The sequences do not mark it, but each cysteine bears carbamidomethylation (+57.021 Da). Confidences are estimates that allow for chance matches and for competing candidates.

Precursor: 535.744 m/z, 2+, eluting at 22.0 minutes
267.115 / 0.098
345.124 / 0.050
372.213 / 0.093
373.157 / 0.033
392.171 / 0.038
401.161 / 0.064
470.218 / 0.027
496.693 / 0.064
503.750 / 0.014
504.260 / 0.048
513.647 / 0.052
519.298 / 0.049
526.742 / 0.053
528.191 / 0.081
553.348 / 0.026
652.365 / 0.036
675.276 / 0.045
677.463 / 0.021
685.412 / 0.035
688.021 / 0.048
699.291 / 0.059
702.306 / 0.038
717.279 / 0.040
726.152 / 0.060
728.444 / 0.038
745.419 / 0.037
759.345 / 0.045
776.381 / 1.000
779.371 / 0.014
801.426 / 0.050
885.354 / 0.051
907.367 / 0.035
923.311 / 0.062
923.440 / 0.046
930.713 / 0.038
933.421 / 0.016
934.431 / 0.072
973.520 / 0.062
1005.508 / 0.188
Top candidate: M[Oxidation]FPCFPQK
Match probability: 90%
Modified residues: oxidation on M1
Formula: C49H71N11O12S2
Share of listed intensity explained: 45%
Backbone bonds with an ion: 4 of 7
Precursor neutral mass: 1069.473 Da
Residues the ladder does not order: F5-K8
Peak assignments: 267.115 = a2; 392.171 = b3; 519.298 = y4; 526.742 = prec-H2O 2+; 759.345 = y6-NH3; 776.381 = y6; 923.440 = y7

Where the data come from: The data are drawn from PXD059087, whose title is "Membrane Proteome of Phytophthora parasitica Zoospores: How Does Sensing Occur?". The sample analysed here came from Phytophthora nicotianae. The study asks which membrane proteins of Phytophthora parasitica zoospores could mediate environmental sensing, and whether they are polarized between flagella and cell body. Flagella and cell bodies were separated by vortexing, enriched for membrane proteins, gel-fractionated into bands and analysed by label-free LC-MS/MS in four biological replicates per fraction. Peptides were generated by digestion with trypsin. These spectra were measured on timsTOF Pro.